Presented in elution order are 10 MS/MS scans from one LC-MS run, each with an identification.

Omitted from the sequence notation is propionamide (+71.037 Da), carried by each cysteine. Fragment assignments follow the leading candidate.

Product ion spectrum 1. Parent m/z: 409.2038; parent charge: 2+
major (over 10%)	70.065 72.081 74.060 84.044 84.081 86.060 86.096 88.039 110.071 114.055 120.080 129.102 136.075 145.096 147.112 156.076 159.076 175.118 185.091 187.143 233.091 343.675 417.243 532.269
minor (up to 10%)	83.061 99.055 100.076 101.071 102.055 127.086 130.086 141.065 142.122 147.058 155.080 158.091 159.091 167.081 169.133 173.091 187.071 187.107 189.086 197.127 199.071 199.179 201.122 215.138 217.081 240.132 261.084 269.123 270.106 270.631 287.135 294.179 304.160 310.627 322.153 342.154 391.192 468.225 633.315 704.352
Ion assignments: 175.118 y1+; 304.160 y2+; 417.243 y3+; 532.269 y4+; 633.315 y5+; 704.352 y6+; 114.055 b1+; 185.091 b2+; 158.091 y1-NH3+; 287.135 y2-NH3+; 343.675 y6-H2O++; 167.081 b2-H2O+; 86.060 a1+; 74.060 immonium T; 84.044 immonium E-H2O; 86.096 immonium L/I; 88.039 immonium D; 102.055 immonium E
Ranking:
1) (+42.01)-AATDLER - 99%
Monoisotopic mass: 816.3977 Da; Share of listed intensity explained: 44%; Bond coverage: 6 of 6; Precursor neutral mass: 816.393 Da; Residues whose order the peaks leave open: none

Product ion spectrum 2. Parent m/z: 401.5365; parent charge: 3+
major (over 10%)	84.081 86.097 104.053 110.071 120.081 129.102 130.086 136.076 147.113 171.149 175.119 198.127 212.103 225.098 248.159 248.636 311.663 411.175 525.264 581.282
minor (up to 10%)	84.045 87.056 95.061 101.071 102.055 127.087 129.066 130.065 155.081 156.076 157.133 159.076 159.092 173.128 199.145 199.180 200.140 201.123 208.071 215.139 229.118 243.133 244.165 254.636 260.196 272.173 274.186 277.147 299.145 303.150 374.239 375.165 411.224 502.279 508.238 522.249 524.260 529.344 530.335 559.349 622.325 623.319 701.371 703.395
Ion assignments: 147.113 y1+; 248.159 y2+; 411.224 y3+; 525.264 y4+; 311.663 y5++; 225.098 b2+; 411.175 b3+; 524.260 b4+; 581.282 b5+; 129.102 y1-H2O+; 130.086 y1-NH3+; 508.238 y4-NH3+; 303.150 y5-NH3++; 127.087 internal GP-CO; 155.081 internal GP; 212.103 internal PN; 375.165 internal PNY; 84.081 immonium K-NH3; 86.097 immonium L/I; 87.056 immonium N; 110.071 immonium H; 136.076 immonium Y; 159.092 immonium W
Ranking:
1) SHWLGPNYTK - 99%
Monoisotopic mass: 1201.5880 Da; Share of listed intensity explained: 60%; Bond coverage: 8 of 9; Precursor neutral mass: 1201.588 Da; Residues whose order the peaks leave open: S1-H2

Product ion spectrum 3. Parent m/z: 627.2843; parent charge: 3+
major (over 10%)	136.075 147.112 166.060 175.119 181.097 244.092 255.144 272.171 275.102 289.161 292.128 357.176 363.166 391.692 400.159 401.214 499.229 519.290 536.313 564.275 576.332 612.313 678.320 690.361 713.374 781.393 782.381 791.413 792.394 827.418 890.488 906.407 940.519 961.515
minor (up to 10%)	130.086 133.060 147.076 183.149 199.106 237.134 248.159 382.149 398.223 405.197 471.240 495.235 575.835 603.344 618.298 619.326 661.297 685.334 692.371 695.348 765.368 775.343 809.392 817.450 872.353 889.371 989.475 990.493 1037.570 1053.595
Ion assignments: 175.119 y1+; 272.171 y2+; 401.214 y3+; 564.275 y4+; 678.320 y5+; 906.407 y7+; 400.159 b3+; 499.229 b4+; 612.313 b5+; 255.144 y2-NH3+; 661.297 y5-NH3+; 775.343 y6-NH3+; 889.371 y7-NH3+; 382.149 b3-H2O+; 695.348 b6-H2O+; 809.392 b7-H2O+; 405.197 b7-H2O++; 136.075 immonium Y
Ranking:
1) FDHVITNM(+15.99)NNNYEPR - 99%
Monoisotopic mass: 1878.8319 Da; Share of listed intensity explained: 32%; Bond coverage: 9 of 14; Precursor neutral mass: 1878.831 Da; Residues whose order the peaks leave open: F1-H3, T6-M8

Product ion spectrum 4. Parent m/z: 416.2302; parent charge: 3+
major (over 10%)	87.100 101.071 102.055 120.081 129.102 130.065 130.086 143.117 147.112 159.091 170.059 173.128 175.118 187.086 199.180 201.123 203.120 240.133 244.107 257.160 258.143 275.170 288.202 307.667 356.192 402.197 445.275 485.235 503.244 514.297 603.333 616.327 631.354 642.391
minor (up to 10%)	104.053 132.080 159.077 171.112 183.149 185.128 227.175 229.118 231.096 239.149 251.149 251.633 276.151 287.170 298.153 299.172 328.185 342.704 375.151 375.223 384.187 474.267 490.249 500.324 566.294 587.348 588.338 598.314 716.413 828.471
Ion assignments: 147.112 y1+; 275.170 y2+; 445.275 y4+; 631.354 y5+; 287.170 b3+; 402.197 b4+; 503.244 b5+; 616.327 b6+; 129.102 y1-H2O+; 130.086 y1-NH3+; 257.160 y2-H2O+; 258.143 y2-NH3+; 307.667 y5-NH3++; 384.187 b4-H2O+; 485.235 b5-H2O+; 598.314 b6-H2O+; 143.117 internal GI-CO; 159.077 internal SA; 171.112 internal GI; 244.107 internal WG; 299.172 internal GIQ; 375.151 internal SADT; 101.071 immonium Q; 159.091 immonium W
Ranking:
1) KSADTLWGIQK - 99%
Monoisotopic mass: 1245.6717 Da; Share of listed intensity explained: 54%; Bond coverage: 7 of 10; Precursor neutral mass: 1245.669 Da; Residues whose order the peaks leave open: K1-A3, G8-I9

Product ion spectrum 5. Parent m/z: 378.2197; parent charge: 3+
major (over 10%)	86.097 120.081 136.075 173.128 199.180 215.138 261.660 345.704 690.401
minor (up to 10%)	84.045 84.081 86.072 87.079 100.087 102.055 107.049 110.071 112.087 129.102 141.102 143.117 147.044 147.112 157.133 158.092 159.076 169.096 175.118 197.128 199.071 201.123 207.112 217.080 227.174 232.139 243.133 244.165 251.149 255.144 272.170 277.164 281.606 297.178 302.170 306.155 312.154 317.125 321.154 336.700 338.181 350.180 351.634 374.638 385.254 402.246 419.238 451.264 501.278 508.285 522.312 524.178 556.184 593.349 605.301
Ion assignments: 175.118 y1+; 272.170 y2+; 385.254 y3+; 522.312 y4+; 261.660 y4++; 593.349 y5+; 297.178 y5++; 690.401 y6+; 345.704 y6++; 402.246 y7++; 243.133 b2+; 158.092 y1-NH3+; 255.144 y2-NH3+; 501.278 y9-H2O++; 312.154 b3-H2O+; 215.138 a2+; 302.170 a3+; 141.102 internal PA-CO; 169.096 internal PA; 173.128 internal SL-CO; 199.071 internal ES-H2O; 201.123 internal SL; 217.080 internal ES; 251.149 internal HL; 306.155 internal PAH; 419.238 internal LPAH; 84.045 immonium E-H2O; 86.097 immonium L/I; 102.055 immonium E; 110.071 immonium H; 112.087 immonium R-NH3
Ranking:
1) LESLPAHLPR - 99%
Monoisotopic mass: 1131.6400 Da; Share of listed intensity explained: 71%; Bond coverage: 8 of 9; Precursor neutral mass: 1131.637 Da; Residues whose order the peaks leave open: L1-E2

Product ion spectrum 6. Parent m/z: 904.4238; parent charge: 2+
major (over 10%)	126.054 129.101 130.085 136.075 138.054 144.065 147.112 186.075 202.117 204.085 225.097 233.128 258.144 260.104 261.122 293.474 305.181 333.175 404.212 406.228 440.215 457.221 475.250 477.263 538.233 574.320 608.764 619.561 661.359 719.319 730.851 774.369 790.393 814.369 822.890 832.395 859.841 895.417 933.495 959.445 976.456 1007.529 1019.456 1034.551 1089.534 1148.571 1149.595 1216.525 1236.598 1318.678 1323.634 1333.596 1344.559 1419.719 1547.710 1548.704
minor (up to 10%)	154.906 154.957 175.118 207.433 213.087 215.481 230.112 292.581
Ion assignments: 147.112 y1+; 333.175 y3+; 404.212 y4+; 475.250 y5+; 574.320 y6+; 661.359 y7+; 790.393 y8+; 976.456 y10+; 1089.534 y11+; 1236.598 y12+; 1323.634 y13+; 730.851 y14++; 1547.710 y15+; 774.369 y15++; 822.890 y16++; 261.122 b2+; 719.319 b6+; 832.395 b7+; 1333.596 b12+; 129.101 y1-H2O+; 130.085 y1-NH3+; 258.144 y2-H2O+; 814.369 y16-NH3++; 1216.525 b11-H2O+; 608.764 b11-H2O++; 233.128 a2+; 895.417 p-H2O++; 225.097 internal SH; 136.075 immonium Y; 1548.704 y15+ 13C
Ranking:
1) YPSHSFIGEESVAAGEK - 99%
Monoisotopic mass: 1806.8424 Da; Share of listed intensity explained: 64%; Bond coverage: 14 of 16; Precursor neutral mass: 1806.833 Da; Residues whose order the peaks leave open: G8-E9, G15-E16
Apparently also in the isolation window: GAMQTGLNTTQNIATGTK [z=2] - 260.104 b3+; 305.181 y3+; 406.228 y4+; 477.263 y5+; 933.495 y9+

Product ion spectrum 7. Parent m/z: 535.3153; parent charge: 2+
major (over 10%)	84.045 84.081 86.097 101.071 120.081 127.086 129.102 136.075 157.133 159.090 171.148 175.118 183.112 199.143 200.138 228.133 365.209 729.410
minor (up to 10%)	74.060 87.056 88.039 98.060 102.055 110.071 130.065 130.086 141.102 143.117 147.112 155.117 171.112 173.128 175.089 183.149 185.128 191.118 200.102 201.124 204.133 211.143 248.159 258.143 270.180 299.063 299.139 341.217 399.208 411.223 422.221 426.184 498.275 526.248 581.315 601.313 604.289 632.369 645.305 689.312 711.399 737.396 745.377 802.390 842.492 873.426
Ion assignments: 147.112 y1+; 248.159 y2+; 422.221 y4+; 729.410 y7+; 365.209 y7++; 842.492 y8+; 228.133 b2+; 341.217 b3+; 129.102 y1-H2O+; 130.086 y1-NH3+; 711.399 y7-H2O+; 87.056 a1+; 200.138 a2+; 173.128 internal LS-CO; 183.112 internal LS-H2O; 183.149 internal IP-CO; 201.124 internal LS; 211.143 internal IP; 74.060 immonium T; 84.081 immonium K-NH3; 86.097 immonium L/I
Ranking:
1) NIIPPLSSTK - 99%
Monoisotopic mass: 1068.6179 Da; Share of listed intensity explained: 53%; Bond coverage: 5 of 9; Precursor neutral mass: 1068.616 Da; Residues whose order the peaks leave open: N1-I2, P4-L6
Apparently also in the isolation window: VVAIYDYTK [z=2] - 199.143 b2+; 270.180 b3+; 411.223 y3+; 526.248 y4+; 689.312 y5+; 802.390 y6+; 873.426 y7+

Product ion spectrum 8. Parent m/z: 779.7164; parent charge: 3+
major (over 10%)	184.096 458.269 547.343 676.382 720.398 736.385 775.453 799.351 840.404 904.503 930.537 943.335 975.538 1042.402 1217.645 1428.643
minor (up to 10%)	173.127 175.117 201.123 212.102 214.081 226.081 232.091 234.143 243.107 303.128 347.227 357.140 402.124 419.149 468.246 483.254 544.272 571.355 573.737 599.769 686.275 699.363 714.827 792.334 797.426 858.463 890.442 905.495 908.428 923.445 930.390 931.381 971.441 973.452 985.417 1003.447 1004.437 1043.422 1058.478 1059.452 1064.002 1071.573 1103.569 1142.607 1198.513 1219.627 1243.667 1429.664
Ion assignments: 347.227 y3+; 547.343 y5+; 676.382 y6+; 775.453 y7+; 904.503 y8+; 975.538 y9+; 1217.645 y11+; 232.091 b3+; 303.128 b4+; 792.334 b9+; 214.081 b3-H2O+; 1003.447 b11-H2O+
Ranking:
1) SSGASSESVQTVNQAEVESLTVK - 90%
Monoisotopic mass: 2336.1343 Da; Share of listed intensity explained: 21%; Bond coverage: 10 of 22; Precursor neutral mass: 2336.127 Da; Residues whose order the peaks leave open: S1-G3, S5-V9, Q10-V12, N13-Q14, S19-L20, T21-K23
Apparently also in the isolation window: ASSHSTDLMEAM(+15.99)AM(+15.99)GSVEASYK [z=3] - 468.246 y4+; 686.275 b7+; 799.351 b8+; 840.404 y8+; 930.390 b9+; 1058.478 y10+

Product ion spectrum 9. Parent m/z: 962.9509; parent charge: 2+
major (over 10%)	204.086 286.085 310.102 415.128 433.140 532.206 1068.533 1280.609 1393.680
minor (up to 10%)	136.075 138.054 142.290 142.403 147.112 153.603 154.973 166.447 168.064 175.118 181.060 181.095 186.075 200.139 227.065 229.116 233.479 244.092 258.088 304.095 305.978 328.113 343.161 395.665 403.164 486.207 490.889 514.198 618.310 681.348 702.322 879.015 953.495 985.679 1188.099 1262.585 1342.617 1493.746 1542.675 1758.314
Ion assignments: 175.118 y1+; 953.495 y8+; 1068.533 y9+; 1280.609 y11+; 1393.680 y12+; 304.095 b2+; 433.140 b3+; 532.206 b4+; 1262.585 y11-H2O+; 286.085 b2-H2O+; 415.128 b3-H2O+; 514.198 b4-H2O+; 229.116 internal EV; 328.113 internal PDD; 403.164 internal CEV; 136.075 immonium Y
Ranking:
1) ECEVLPDDTVSTLYNR - 90%
Monoisotopic mass: 1923.8884 Da; Share of listed intensity explained: 66%; Bond coverage: 7 of 15; Precursor neutral mass: 1923.887 Da; Residues whose order the peaks leave open: E1-C2, P6-D7, T9-N15

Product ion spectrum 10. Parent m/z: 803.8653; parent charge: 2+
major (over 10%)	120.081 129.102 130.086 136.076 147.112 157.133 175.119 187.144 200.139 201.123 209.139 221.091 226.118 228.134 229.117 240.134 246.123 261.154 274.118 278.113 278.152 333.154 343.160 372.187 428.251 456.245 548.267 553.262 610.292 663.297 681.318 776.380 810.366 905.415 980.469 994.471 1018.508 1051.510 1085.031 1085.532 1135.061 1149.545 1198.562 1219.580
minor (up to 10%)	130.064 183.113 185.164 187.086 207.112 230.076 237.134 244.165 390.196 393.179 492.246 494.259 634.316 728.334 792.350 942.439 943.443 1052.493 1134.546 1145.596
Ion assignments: 147.112 y1+; 261.154 y2+; 390.196 y3+; 553.262 y4+; 681.318 y6+; 810.366 y7+; 980.469 y9+; 1051.510 y10+; 1198.562 y11+; 221.091 b2+; 278.113 b3+; 129.102 y1-H2O+; 130.086 y1-NH3+; 372.187 y3-H2O+; 663.297 y6-H2O+; 792.350 y7-H2O+; 120.081 immonium F; 136.076 immonium Y
Ranking:
1) YGGMFAAVEGAYENK - 99%
Monoisotopic mass: 1605.7133 Da; Share of listed intensity explained: 34%; Bond coverage: 11 of 14; Precursor neutral mass: 1605.716 Da; Residues whose order the peaks leave open: Y1-G2, A7-V8, G10-A11
Apparently also in the isolation window: SWLPQNCTLVDMK [z=2] - 274.118 b2+; 278.152 y2+; 393.179 y3+; 492.246 y4+; 994.471 y8+; 1219.580 y10+

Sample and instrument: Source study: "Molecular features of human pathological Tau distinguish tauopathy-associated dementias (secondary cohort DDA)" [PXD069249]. The sample was obtained from Homo sapiens. Experimental condition: material: brain tissue, Brodmann area 39; extract: sarkosyl-insoluble fraction; clinical group: corticobasal degeneration. The peptides result from digestion with trypsin. Run on Q Exactive HF, fragmented with HCD.